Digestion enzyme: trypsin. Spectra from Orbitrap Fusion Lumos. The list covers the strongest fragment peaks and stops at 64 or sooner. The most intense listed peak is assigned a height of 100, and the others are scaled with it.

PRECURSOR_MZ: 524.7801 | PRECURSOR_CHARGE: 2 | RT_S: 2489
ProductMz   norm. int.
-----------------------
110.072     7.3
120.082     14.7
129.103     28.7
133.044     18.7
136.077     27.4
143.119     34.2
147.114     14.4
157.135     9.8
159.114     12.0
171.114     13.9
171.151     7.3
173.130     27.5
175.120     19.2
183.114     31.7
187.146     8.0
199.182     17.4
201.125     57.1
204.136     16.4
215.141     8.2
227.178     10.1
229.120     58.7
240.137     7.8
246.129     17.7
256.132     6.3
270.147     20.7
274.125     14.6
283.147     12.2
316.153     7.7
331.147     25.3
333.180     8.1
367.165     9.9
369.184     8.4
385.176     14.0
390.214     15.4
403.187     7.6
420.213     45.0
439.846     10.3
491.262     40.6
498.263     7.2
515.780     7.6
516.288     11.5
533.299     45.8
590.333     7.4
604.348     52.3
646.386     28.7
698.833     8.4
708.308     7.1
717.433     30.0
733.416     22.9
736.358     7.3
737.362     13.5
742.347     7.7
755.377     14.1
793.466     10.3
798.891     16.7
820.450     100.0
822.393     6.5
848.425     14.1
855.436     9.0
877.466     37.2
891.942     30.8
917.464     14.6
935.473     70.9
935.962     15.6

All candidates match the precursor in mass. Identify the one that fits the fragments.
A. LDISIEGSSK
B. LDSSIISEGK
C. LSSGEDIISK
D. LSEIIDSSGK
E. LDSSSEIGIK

B = LDSSIISEGK. How many b and y ions does each candidate match? 4 for A, 12 for B, 4 for C, 5 for D and 8 for E.

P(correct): 0.99
Explained peaks:
y1	147.114
y2	204.136
y3	333.180
y4	420.213
y5	533.299
y6	646.386
y7	733.416
y8	820.450
y9	935.473
b2	229.120
b3	316.153
b4	403.187
y1-H2O	129.103
y9-H2O	917.464
b4-H2O	385.176
b5-H2O	498.263
a2	201.125
precursor-H2O++	515.780
int(II-CO)	199.182
int(II)	227.178